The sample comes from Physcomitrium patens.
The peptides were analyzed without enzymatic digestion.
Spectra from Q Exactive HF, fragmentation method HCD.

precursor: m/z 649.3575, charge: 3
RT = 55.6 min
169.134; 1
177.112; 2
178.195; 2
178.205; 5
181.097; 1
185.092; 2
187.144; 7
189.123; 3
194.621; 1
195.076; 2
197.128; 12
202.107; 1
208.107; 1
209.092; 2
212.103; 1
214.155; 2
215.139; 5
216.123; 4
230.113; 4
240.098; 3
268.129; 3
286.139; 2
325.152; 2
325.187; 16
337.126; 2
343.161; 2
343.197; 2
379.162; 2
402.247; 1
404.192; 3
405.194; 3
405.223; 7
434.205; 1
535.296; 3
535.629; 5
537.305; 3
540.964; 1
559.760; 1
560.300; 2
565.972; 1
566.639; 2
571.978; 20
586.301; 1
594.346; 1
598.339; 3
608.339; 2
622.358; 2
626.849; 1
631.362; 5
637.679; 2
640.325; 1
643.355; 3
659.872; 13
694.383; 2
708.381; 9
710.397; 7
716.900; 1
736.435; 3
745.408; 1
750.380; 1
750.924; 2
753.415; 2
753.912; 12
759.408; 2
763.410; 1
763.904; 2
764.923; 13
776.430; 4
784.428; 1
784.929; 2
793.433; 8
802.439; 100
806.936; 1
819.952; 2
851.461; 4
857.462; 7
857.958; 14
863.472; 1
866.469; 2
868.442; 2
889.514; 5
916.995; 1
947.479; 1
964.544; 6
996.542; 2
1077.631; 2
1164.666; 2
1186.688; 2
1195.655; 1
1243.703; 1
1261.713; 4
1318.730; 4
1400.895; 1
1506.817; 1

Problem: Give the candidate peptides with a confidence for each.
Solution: LTQPSTGPSLLDKAKGYLG
Assignment confidence: firm

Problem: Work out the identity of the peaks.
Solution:
* 189.12 = y2
* 537.31 = y5
* 608.34 = y6
* 736.44 = y7
* 851.46 = y8
* 964.54 = y9
* 1077.63 = y10
* 1164.67 = y11
* 1261.71 = y12
* 631.36 = y12^2+
* 1318.73 = y13
* 659.87 = y13^2+
* 710.40 = y14^2+
* 1506.82 = y15
* 753.91 = y15^2+
* 802.44 = y16^2+
* 535.30 = y16^3+
* 866.47 = y17^2+
* 917.00 = y18^2+
* 215.14 = b2
* 343.20 = b3
* 1243.70 = y12-H2O
* 622.36 = y12-H2O^2+
* 793.43 = y16-H2O^2+
* 857.46 = y17-H2O^2+
* 857.96 = y17-NH3^2+
* 197.13 = b2-H2O
* 325.19 = b3-H2O
* 187.14 = a2
* 643.36 = p-H2O^3+
* 185.09 = int(PS)
* 212.10 = int(TQ-H2O)
* 230.11 = int(TQ)
* 268.13 = int(PST-H2O)
* 286.14 = int(PST)
* 343.16 = int(PSTG)
* 535.63 = y16^3+ M+1